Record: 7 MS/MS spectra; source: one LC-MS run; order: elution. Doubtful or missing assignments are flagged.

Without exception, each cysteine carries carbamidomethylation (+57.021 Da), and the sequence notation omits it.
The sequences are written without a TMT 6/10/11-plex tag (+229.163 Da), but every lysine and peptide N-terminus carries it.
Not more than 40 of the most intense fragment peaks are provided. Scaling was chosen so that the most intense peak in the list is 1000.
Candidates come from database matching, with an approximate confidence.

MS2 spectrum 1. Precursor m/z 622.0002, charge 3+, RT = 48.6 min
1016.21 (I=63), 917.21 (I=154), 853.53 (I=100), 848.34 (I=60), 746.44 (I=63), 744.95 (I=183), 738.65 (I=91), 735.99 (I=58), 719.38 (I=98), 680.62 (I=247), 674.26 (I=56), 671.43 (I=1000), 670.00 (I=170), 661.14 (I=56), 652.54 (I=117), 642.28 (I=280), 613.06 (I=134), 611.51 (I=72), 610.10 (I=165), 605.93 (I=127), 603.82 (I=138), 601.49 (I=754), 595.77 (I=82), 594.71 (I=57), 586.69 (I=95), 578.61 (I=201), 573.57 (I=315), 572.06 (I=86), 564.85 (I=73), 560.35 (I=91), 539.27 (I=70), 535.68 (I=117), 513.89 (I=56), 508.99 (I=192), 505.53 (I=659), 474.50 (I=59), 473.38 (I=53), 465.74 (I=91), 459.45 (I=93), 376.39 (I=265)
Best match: CVANN[Deamidated]QVETLEK
Conf.: 65%
Other candidates: CVANNQ[Deamidated]VETLEK (25%); CVAN[Deamidated]NQVETLEK (5%)
Annotated peaks under the best match: b10-H2O 2+ at 671.43 | y3-NH3 at 601.49 | y2 at 505.53 | b8 2+ at 573.57 | y1 at 376.39 | b10 2+ at 680.62 | b7 2+ at 508.99 | b11 2+ at 744.95 | y4 at 719.38 | b6 2+ at 459.45 | b3 at 560.35 | y8 2+ at 595.77 | y5 at 848.34 | y6 2+ at 474.50 | b11-H2O 2+ at 735.99 | b4 at 674.26

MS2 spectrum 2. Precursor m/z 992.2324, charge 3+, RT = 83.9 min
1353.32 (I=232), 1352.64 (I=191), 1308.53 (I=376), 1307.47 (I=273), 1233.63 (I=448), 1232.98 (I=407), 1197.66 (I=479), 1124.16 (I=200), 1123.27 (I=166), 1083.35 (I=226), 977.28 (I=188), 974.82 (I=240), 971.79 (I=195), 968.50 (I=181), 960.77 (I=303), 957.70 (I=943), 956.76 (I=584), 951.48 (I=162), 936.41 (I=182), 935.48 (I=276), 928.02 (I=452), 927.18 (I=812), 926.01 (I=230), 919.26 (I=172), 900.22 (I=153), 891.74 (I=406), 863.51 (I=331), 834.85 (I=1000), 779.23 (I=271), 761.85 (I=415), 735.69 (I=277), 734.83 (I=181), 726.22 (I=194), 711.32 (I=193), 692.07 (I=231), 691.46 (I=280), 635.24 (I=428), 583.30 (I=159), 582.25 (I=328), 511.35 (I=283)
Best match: KILAAQGQLSAQGGAQPSVEAPAAPR
Conf.: 90%
Annotated peaks: b12 2+ at 834.85 | b15 2+ at 927.18 | b20 2+ at 1197.66 | b8 2+ at 635.24 | b21 2+ at 1232.98 | b14 2+ at 891.74 | b13 2+ at 863.51 | y6 at 582.25 | y5 at 511.35 | b9 2+ at 691.46 | y14 at 1307.47 | b18 2+ at 1083.35 | y7 at 711.32 | b24 2+ at 1352.64 | b10 2+ at 734.83 | y6 iso1 at 583.30

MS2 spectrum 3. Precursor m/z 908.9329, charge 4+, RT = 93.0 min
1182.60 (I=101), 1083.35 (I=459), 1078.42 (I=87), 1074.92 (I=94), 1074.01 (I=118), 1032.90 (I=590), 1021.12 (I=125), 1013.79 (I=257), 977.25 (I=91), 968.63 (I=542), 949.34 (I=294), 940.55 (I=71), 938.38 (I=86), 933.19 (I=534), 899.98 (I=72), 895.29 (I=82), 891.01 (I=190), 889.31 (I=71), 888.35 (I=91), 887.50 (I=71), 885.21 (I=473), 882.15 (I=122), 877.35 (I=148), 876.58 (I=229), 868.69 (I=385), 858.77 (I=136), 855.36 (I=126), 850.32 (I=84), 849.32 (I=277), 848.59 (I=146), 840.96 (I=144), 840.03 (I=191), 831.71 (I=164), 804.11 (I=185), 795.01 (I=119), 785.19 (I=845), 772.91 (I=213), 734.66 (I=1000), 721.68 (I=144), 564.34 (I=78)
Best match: IHELSSDDYSTEEEAQ[Deamidated]TPDCSITDFRK
Conf.: 60%
Other candidates: IHELSSDDYSTEEEAQTPDCSITDFRK isolated at M+1 (25%); something else (15%)
Annotated peaks under the best match: y10 2+ at 734.66 | y11 2+ at 785.19 | b16 2+ at 1032.90 | b15 2+ at 968.63 | b14 2+ at 933.19 | y13 2+ at 885.21 | b17 2+ at 1083.35 | b13 2+ at 868.69 | y14 2+ at 949.34 | b12 2+ at 804.11 | y16 2+ at 1078.42 | y5 at 895.29 | y14-H2O 2+ at 940.55

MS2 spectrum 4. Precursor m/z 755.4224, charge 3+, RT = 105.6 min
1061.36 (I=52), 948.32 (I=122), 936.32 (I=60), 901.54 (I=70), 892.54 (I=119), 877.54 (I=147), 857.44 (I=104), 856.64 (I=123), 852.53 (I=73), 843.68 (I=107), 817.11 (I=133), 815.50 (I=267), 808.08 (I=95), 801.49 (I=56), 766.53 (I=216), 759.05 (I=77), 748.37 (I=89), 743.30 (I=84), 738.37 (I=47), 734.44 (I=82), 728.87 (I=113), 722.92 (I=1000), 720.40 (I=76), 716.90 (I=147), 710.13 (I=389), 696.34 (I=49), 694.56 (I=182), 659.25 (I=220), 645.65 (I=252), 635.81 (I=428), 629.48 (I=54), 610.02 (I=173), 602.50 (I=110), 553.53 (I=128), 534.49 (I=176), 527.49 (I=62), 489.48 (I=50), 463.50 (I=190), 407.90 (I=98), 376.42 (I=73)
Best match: KTGS[Phospho]YGALAEITASK
Conf.: 90%
Annotated peaks: precursor-H3PO4 3+ at 722.92 | y4 at 635.81 | b10-H3PO4 2+ at 710.13 | b11 2+ at 815.50 | b9-H3PO4 2+ at 645.65 | b8 2+ at 659.25 | b11-H3PO4 2+ at 766.53 | y2 at 463.50 | b9 2+ at 694.56 | y3 at 534.49 | b8-H3PO4 2+ at 610.02 | y6 at 877.54 | b12-H3PO4 2+ at 817.11 | b7-H3PO4 2+ at 553.53 | b13-H2O 2+ at 892.54 | b7 2+ at 602.50 | b4-H3PO4 2+ at 407.90 | y5 at 748.37 | b10 2+ at 759.05 | y1 at 376.42 | b13-H3PO4 2+ at 852.53 | b13 2+ at 901.54 | b5-H3PO4 2+ at 489.48

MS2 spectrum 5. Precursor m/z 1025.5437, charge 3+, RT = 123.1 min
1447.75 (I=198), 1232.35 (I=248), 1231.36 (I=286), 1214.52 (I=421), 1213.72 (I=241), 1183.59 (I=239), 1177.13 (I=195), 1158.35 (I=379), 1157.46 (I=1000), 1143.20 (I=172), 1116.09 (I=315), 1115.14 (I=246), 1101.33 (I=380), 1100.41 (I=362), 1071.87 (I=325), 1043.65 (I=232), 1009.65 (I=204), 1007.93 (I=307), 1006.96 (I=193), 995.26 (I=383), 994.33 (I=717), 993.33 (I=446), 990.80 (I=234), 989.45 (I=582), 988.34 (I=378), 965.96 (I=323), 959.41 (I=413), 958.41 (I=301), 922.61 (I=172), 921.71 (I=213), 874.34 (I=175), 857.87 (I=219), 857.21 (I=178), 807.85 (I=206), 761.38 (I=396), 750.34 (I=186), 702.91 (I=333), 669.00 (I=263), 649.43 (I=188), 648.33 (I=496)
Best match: ISGVALHDQGQYECQAVNIIGSQK isolated at M+1
Conf.: 85%
Other candidates: something else (15%)
Annotated peaks: b19 2+ at 1157.46 | b16 2+ at 994.33 | y4 at 648.33 | y5 at 761.38 | y7 at 988.34 | b18 2+ at 1100.41 | b15 2+ at 958.41 | b20 2+ at 1213.72 | b17 2+ at 1043.65 | y4 iso1 at 649.43 | b12 2+ at 750.34 | y6 at 874.34

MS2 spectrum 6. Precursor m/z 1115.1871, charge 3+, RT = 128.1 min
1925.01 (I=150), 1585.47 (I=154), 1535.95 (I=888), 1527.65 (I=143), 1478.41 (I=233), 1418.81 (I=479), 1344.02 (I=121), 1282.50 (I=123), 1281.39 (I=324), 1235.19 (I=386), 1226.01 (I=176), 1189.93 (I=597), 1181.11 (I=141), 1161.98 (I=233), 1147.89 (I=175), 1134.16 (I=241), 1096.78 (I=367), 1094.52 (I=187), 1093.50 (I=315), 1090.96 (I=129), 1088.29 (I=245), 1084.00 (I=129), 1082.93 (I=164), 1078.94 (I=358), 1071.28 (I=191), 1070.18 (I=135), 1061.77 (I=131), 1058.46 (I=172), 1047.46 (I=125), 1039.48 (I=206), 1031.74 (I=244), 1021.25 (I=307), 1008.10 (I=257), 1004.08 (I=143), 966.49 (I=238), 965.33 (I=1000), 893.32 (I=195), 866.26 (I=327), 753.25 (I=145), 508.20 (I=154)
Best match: YDGSTIVPGEQGAEYQ[Deamidated]HFIQQCTDDVR
Conf.: 45%
Other candidates: YDGSTIVPGEQ[Deamidated]GAEYQHFIQQCTDDVR (30%); something else (25%)
Annotated peaks under the best match: b7 at 965.33 | b25 2+ at 1535.95 | y20 2+ at 1189.93 | y25 2+ at 1418.81 | b6 at 866.26 | y10 at 1281.39 | y8 at 1021.25 | b17 2+ at 1031.74 | b7 iso1 at 966.49 | b19 2+ at 1161.98 | b24 2+ at 1478.41 | y17-H2O 2+ at 1039.48 | y7 at 893.32 | b20 2+ at 1226.01 | b26 2+ at 1585.47 | b2 at 508.20 | b5 at 753.25 | y10 iso1 at 1282.50

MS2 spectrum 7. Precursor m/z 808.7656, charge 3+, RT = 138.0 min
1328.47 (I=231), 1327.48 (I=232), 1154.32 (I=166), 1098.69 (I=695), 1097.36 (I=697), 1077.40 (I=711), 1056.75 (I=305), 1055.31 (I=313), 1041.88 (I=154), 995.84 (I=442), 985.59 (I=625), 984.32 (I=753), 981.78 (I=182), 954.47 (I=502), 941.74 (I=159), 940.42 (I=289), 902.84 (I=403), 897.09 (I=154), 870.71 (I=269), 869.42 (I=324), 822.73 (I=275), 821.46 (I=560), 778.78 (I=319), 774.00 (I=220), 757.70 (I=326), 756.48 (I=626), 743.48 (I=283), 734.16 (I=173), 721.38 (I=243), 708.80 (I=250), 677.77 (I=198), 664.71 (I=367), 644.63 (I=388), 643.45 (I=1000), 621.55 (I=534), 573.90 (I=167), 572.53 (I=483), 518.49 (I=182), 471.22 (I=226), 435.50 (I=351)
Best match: IYN[Deamidated]SIYIGSQDALIAHYPR
Conf.: 95%
Annotated peaks: y5 at 643.45 | b17 2+ at 1077.40 | y6 at 756.48 | b5 at 821.46 | b9 2+ at 621.55 | y4 at 572.53 | b16 2+ at 995.84 | y16 2+ at 902.84 | y5 iso1 at 644.63 | y12 2+ at 664.71 | y7 2+ or y3 at 435.50 | y7 at 869.42 | b12 2+ at 778.78 | y9 at 1055.31 | y8 at 940.42 | y13 2+ at 721.38 | y12 at 1327.48 | y12 iso1 at 1328.47 | y8 2+ at 471.22 | b11-H2O 2+ at 734.16 | y18 2+ at 1041.88

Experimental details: The sample analysed here came from Homo sapiens. The study tests whether modulating Wnt signalling (WNT3A, WNT4, WNT5A, WNT5B, WNT5A plus WNT5B, or the tankyrase inhibitor G007-LK) helps hiPSC-derived stage 7 insulin-producing cells mature toward adult human islets. Cells from three hiPSC lines at stages S6, S7 day 7, S7 day 14 and Wnt-modulated S7 cells, together with pooled adult human islets, were compared by TMT 11-plex global proteomics. Each LC-MS run is one basic-pH fraction of a multiplexed pool, so each run holds all conditions. Conditions of this sample: run type: fraction series; material: hiPSC-derived pancreatic endocrine cells and adult pancreatic islets (mixed in TMT pool); extract: basic pH reversed-phase peptide fraction. Proteins were subjected to digestion with trypsin. The instrument was Orbitrap Fusion, and the fragmentation method was CID. Fragment masses are of low resolution, good to about 0.5 m/z.